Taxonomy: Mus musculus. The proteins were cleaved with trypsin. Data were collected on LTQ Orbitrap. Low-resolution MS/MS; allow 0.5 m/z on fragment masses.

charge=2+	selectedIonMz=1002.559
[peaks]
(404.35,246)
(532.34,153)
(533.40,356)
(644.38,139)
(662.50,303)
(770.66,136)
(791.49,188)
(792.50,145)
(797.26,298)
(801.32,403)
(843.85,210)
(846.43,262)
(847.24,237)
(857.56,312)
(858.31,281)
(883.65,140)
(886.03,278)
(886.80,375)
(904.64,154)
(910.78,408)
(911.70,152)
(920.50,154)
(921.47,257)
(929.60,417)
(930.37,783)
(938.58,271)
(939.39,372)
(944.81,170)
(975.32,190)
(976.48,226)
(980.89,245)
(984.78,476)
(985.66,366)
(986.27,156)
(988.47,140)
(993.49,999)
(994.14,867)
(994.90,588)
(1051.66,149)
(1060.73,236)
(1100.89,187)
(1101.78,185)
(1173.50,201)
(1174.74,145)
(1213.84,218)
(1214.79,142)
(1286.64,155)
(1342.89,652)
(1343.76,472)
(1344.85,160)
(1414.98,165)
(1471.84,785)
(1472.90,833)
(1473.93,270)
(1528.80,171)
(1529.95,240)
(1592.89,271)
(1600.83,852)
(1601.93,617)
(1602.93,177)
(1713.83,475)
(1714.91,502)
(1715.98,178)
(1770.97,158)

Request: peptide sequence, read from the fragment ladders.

Neutral precursor mass: 2003.103 Da, from m/z 1002.559 at charge 2+.

y series, C-terminal residue first, counted from water plus a proton (19.018):
y 404.35: +385.33 = an unassigned stretch
y 533.40: +129.05 = E
y 662.50: +129.10 = E
y 791.49: +128.99 = E
y 904.64: +113.15 = L/I
y 1060.73: +156.09 = R
y 1173.50: +112.77 = L/I
y 1286.64: +113.14 = L/I
y 1414.98: +128.34 = K/Q
y 1528.80: +113.82 = N
The last y ion falls 475.31 short of MH+, which corresponds to an unassigned stretch

The b ions, taken from the N-terminus, build up from a proton (1.007):
b 944.81: +943.80 = an unassigned stretch
b 1100.89: +156.08 = R
b 1213.84: +112.95 = L/I
b 1342.89: +129.05 = E
b 1471.84: +128.95 = E
b 1600.83: +128.99 = E
b 1713.83: +113.00 = L/I
b 1770.97: +57.14 = G
Last b ion to MH+ minus water: 215.13 = a gap that fits K/Q + S, or N + T (order open)

Combined: [gap 475.31]N(K/Q)LLRLEEELG[gap 215.13]. These steps give only the mass of each gap. Any L could be I.

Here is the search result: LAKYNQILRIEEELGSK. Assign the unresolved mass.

- LAKY: calculated 475.279, observed 475.31
- SK: calculated 215.127, observed 215.13
The whole peptide comes to 2003.105 Da, against 2003.103 measured.

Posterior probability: 0.99
Interpreted peaks:
404.35  y4
533.40  y5
662.50  y6
791.49  y7
801.32  b13²⁺
846.43  y14²⁺
857.56  b14²⁺
886.03  b15²⁺
904.64  y8
910.78  y15²⁺
929.60  b16²⁺
944.81  b8
993.49  parent-H2O²⁺
1060.73  y9
1100.89  b9
1173.50  y10
1213.84  b10
1214.79  b10 isotope
1286.64  y11
1342.89  b11
1343.76  b11 isotope
1414.98  y12
1471.84  b12
1472.90  b12 isotope
1528.80  y13
1600.83  b13
1601.93  b13 isotope
1713.83  b14
1714.91  b14 isotope
1770.97  b15